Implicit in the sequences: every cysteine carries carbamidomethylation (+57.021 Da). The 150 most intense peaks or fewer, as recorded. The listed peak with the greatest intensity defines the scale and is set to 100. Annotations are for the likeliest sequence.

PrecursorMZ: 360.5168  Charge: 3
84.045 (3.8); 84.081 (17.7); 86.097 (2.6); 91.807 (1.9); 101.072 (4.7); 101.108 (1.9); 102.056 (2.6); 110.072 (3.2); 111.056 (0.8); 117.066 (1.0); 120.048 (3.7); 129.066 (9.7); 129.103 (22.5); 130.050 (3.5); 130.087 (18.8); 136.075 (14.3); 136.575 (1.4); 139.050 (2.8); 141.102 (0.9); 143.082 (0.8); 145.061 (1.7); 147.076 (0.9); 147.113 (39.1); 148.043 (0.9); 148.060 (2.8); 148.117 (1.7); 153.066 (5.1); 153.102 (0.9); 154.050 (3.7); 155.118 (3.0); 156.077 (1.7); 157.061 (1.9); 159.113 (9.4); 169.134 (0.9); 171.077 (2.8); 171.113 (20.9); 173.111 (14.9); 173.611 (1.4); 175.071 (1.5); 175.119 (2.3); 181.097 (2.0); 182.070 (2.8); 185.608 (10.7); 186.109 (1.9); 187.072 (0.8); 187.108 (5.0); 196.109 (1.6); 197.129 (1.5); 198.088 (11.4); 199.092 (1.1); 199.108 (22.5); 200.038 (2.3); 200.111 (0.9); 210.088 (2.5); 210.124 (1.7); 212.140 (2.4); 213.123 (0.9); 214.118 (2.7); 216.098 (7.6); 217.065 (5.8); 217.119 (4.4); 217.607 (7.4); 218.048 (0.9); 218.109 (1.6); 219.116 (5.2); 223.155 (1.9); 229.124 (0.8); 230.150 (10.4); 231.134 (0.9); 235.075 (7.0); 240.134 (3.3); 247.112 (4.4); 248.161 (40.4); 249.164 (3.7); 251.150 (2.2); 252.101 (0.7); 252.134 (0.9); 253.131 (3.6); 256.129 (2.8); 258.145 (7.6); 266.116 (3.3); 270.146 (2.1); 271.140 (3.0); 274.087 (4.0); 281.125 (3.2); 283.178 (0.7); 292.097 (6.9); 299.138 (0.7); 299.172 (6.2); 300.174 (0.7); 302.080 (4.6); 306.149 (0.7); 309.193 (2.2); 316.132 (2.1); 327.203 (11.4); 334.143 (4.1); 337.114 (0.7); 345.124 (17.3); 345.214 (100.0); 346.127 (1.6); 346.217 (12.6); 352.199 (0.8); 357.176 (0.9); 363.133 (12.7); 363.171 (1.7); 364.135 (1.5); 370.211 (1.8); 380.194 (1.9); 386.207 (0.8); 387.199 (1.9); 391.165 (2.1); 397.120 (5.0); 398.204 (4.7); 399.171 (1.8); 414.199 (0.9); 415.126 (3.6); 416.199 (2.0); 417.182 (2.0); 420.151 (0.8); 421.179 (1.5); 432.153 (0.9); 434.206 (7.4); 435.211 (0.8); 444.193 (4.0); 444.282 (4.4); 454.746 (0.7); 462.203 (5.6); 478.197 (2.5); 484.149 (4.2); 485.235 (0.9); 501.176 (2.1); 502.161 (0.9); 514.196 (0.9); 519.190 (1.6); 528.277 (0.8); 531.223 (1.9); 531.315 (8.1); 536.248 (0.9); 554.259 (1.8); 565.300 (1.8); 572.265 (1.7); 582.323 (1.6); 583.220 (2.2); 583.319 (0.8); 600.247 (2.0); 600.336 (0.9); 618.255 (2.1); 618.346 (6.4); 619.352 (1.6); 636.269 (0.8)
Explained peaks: y1 at 147.113, y2 at 248.161, y3 at 345.214, y3²⁺ at 173.111, y4 at 444.282, y5 at 531.315, y6 at 618.346, b2 at 129.066, b3 at 216.098, b4 at 363.133, b5 at 462.203, b7 at 636.269, y1-H2O at 129.103, y1-NH3 at 130.087, y2-H2O at 230.150, y2-NH3 at 231.134, y3-H2O at 327.203, y6-H2O at 600.336, b2-H2O at 111.056, b3-H2O at 198.088, b4-CH4SO at 299.138, b4-H2O at 345.124, b5-CH4SO at 398.204, b5-H2O at 444.193, b6-CH4SO at 485.235, b6-H2O at 531.223, b7-CH4SO at 572.265, b7-H2O at 618.255, a2 at 101.072, a5 at 434.206, int(GS-CO) at 117.066, int(GS) at 145.061, int(SS-CO) at 147.076, int(SS-H2O) at 157.061, int(VS-CO) at 159.113, int(VP-CO) at 169.134, int(PT-CO) at 171.113, int(SS) at 175.071, int(PT-H2O) at 181.097, int(VS) at 187.108, int(VP) at 197.129, int(PT) at 199.108, int(SM[+15.9949]-H2O) at 217.065, int(M[+15.9949]V-CO) at 219.116, int(SM[+15.9949]) at 235.075, int(M[+15.9949]V) at 247.112, int(GSM[+15.9949]-H2O) at 274.087, int(GSM[+15.9949]) at 292.097, int(SM[+15.9949]V-H2O) at 316.132, int(SM[+15.9949]V) at 334.143, int(GSM[+15.9949]V) at 391.165, int(SM[+15.9949]VS) at 421.179, imm. K-NH3 at 84.081, imm. K at 101.108, y1 13C at 148.117, y3²⁺ 13C at 173.611, b3-H2O 13C at 199.092, int(PT) 13C at 200.111, y2 13C at 249.164, b4-H2O 13C at 346.127, y3 13C at 346.217, b4 13C at 364.135, a5 13C at 435.211, y6 13C at 619.352
Leading candidate: AGSM[+15.9949]VSSVPTK - 0.99
Mods: oxidation on M4; Molecular formula: C44H78N12O17S; Calculated mass: 1078.5329 Da; Error: -4.0 ppm; Explained intensity: 71%; Backbone bonds with an ion: 9 of 10; Observed mass: 1078.529 Da; Residues the ladder does not order: A1-G2

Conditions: Species of origin: Homo sapiens. Recorded on Q Exactive.